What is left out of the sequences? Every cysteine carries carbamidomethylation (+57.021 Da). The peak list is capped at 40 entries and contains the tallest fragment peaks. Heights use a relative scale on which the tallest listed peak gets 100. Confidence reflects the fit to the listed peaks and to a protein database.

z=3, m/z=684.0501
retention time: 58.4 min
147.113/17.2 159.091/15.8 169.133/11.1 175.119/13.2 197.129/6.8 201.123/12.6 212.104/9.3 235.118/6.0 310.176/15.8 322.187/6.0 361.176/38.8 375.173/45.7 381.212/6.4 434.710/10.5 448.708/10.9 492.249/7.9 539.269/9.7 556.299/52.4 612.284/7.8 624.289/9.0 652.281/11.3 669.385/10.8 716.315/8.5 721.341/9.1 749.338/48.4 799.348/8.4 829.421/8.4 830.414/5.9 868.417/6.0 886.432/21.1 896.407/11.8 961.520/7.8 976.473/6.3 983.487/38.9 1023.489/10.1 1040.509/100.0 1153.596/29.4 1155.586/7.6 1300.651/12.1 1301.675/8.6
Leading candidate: KTSISFLSRPDLPNLAYK - 60%
Measured neutral mass: 2049.128 Da
Labelled peaks:
147.113/17.2 [y1] 159.091/15.8 [?] 169.133/11.1 [?] 175.119/13.2 [?] 197.129/6.8 [?] 201.123/12.6 [?] 212.104/9.3 [?] 235.118/6.0 [?] 310.176/15.8 [y2] 322.187/6.0 [?] 361.176/38.8 [?] 375.173/45.7 [?] 381.212/6.4 [y3] 434.710/10.5 [?] 448.708/10.9 [?] 492.249/7.9 [?] 539.269/9.7 [?] 556.299/52.4 [?] 612.284/7.8 [?] 624.289/9.0 [?] 652.281/11.3 [?] 669.385/10.8 [?] 716.315/8.5 [?] 721.341/9.1 [?] 749.338/48.4 [?] 799.348/8.4 [?] 829.421/8.4 [?] 830.414/5.9 [?] 868.417/6.0 [?] 886.432/21.1 [?] 896.407/11.8 [?] 961.520/7.8 [y17^2] 976.473/6.3 [?] 983.487/38.9 [?] 1023.489/10.1 [?] 1040.509/100.0 [?] 1153.596/29.4 [?] 1155.586/7.6 [?] 1300.651/12.1 [?] 1301.675/8.6 [?]

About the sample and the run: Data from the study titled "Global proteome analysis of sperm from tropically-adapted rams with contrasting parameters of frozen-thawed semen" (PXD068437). Species: Ovis aries. Label-free shotgun proteomics of sperm from tropically adapted hair rams classified as high or low semen freezability based on the loss of post-thaw motility. Each ram contributed two pooled sperm samples, from odd- and even-numbered collection days, each run in technical duplicate. The aim was to find proteins linked to sperm cryotolerance. Washed sperm lysed in urea buffer, acetone-precipitated, reduced with DTT, alkylated with iodoacetamide, trypsin digested, C18 desalted; nano-UHPLC C18 with 170 min gradient, Q Exactive Plus, positive-mode DDA top-20 HCD, technical duplicates. Sample details: strain: hair sheep. The peptides result from digestion with trypsin. Tandem mass spectra were obtained on Q Exactive Plus.